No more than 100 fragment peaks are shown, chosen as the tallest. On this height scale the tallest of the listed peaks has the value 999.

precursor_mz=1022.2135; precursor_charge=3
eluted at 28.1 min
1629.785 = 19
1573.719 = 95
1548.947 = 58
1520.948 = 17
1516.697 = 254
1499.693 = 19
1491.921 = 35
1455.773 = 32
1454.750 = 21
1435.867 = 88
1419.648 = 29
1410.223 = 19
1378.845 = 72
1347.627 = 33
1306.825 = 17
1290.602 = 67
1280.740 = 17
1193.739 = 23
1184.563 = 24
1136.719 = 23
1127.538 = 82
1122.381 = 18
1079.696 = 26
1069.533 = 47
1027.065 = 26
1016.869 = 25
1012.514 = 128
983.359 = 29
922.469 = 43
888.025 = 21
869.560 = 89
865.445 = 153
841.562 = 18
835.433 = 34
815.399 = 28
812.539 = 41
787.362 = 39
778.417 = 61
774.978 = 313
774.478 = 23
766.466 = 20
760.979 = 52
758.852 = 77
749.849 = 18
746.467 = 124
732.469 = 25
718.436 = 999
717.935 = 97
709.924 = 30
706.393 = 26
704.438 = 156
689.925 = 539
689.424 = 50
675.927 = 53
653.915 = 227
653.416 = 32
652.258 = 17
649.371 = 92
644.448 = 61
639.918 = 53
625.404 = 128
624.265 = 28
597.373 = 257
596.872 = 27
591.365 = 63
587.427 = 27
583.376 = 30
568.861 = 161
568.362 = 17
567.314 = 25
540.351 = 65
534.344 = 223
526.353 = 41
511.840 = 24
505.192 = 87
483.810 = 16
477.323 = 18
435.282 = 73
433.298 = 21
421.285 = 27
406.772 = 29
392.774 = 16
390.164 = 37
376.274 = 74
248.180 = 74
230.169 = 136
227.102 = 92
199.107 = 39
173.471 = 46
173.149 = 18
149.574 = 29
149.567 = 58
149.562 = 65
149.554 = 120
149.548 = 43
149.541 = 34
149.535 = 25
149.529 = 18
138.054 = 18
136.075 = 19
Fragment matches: nothing assigned
Best match: not identified
Observed mass: 3063.619 Da

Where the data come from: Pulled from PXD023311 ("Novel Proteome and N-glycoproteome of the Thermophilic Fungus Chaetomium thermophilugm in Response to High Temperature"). The biological source of the sample is Thermochaetoides thermophila. Experimental condition: strain: CGMCC 3.17990; material: mycelium; medium: CCM medium; time: 3 days growth; temperature: 30, 50 and 55 °C mixed in one TMT set; fraction: 16. Digestion: trypsin. The mass spectrometer used was Q Exactive Plus, with HCD as the fragmentation method.